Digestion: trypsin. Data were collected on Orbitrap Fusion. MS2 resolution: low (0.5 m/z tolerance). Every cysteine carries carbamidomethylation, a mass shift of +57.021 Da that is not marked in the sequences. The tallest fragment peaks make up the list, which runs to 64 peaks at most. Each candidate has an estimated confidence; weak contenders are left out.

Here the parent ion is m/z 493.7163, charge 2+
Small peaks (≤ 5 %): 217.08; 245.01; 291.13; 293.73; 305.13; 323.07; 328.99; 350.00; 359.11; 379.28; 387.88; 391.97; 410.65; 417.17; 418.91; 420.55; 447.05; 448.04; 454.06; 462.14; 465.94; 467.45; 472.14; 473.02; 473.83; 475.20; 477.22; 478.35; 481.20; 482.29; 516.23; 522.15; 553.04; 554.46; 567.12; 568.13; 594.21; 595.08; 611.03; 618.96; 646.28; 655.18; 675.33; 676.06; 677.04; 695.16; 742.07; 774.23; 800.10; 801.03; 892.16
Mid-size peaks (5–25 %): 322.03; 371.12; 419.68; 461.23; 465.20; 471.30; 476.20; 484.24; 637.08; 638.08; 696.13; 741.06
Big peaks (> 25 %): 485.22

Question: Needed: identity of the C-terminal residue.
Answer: Lysine, written K.

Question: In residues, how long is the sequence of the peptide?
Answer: The peptide has 7 residues.

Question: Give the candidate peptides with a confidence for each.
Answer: WYDYPDK
How sure: very likely, 90%
Also possible: none found

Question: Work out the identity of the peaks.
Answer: 637.08 = y5+, 484.24 = precursor-H2O++, 465.20 = b3+, 322.03 = a2+, 638.08 = y5+ 13C, 350.00 = b2+, 800.10 = y6+, 447.05 = b3-H2O+, 522.15 = y4+, 359.11 = y3+, 801.03 = y6+ 13C, 245.01 = y2-NH3+

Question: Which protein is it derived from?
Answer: Uncharacterized protein (KP509_22G020000, A0A8T2S437), residues 96 to 102; it is shared, with other genes numbering 10.

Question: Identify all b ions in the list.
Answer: b2 and b3.